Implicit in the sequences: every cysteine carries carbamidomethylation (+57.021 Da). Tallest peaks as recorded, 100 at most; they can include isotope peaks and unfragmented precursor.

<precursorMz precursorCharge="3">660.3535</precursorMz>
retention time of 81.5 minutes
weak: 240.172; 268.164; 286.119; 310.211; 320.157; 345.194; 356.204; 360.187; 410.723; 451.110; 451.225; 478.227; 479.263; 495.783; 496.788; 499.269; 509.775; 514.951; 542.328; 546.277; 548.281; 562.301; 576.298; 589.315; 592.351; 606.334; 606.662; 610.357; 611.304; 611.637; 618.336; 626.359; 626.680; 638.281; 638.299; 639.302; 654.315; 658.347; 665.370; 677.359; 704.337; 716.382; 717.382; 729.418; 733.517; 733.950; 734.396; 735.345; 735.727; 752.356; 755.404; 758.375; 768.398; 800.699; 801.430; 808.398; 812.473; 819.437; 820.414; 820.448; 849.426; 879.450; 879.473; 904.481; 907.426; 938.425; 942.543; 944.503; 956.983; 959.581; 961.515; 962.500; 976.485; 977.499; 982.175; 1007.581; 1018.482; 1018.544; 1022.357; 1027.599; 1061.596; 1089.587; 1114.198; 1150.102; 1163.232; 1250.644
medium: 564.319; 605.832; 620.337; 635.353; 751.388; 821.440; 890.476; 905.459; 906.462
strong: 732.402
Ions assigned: y(3) (451.23), y(4) (564.32), y(5) (635.35), y(6) (732.40), y(7) (819.44), y(8) (890.48), y(9) (961.52), b(3) (310.21), b(5) (620.34), b(6) (751.39), b(8) (905.46), b(9) (1018.54), b(10) (1089.59), y(5)-NH3 (618.34), y(7)-H2O (801.43), y(9)-NH3 (944.50), y(12)-H2O 2+ (605.83), a(5) (592.35), internal-PGL (268.16), internal-PVYFM (638.30), y(12)-H2O 2+ iso1 (606.33), y(7) iso1 (820.45), b(8) iso1 (906.46)
Potential peptides: {"IPVYFMPGLAASPAIFER": "98%"}
Mods: none | Molecular formula: C95H143N21O23S | Mass error: +0.0 ppm | Share of listed intensity explained: 60% | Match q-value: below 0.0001 | Residues whose order the peaks leave open: I1-V3, Y4-F5, P7-G8, F16-R18

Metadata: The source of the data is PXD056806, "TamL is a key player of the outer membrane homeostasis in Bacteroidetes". Sample species: Flavobacterium johnsoniae. Conditions of this sample: medium: CYE medium. Enzyme used for proteolysis: trypsin. Spectra from timsTOF Pro.